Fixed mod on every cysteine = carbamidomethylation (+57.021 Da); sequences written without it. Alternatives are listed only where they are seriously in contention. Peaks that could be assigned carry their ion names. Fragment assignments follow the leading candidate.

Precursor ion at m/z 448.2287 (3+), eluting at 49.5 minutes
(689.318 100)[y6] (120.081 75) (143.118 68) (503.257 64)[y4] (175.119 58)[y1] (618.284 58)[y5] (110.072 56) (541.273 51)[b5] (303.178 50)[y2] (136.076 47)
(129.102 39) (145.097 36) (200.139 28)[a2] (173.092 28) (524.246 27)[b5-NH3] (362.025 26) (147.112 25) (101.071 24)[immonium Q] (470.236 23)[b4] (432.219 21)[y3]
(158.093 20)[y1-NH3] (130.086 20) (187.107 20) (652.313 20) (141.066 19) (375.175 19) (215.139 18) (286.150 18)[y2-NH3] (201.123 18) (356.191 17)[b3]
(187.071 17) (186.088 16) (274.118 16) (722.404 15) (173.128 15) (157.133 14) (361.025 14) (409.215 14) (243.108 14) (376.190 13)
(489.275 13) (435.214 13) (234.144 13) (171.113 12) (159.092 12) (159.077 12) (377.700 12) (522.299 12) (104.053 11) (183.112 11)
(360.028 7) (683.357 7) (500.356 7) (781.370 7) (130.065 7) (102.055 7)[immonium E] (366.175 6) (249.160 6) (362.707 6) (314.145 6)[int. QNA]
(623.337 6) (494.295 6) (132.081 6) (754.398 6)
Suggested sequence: NLQNAIADAEQR (confidence 0.99)
Mods: none
Formula: C54H91N19O21
Monoisotopic mass: 1341.6637 Da
Mass error: +0.4 ppm
Explained intensity: 39%
Bond coverage: 9 of 11
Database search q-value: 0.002
Cleavage: one end was not made by the enzyme
Stretches of unproven order: N1-Q3

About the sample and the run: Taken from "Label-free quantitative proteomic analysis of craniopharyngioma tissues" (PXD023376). The biological source of the sample is Homo sapiens. The sample: material: tumor tissue; clinical group: adamantinomatous craniopharyngioma. The peptides result from digestion with trypsin. MS/MS on Q Exactive Plus, fragmentation by HCD.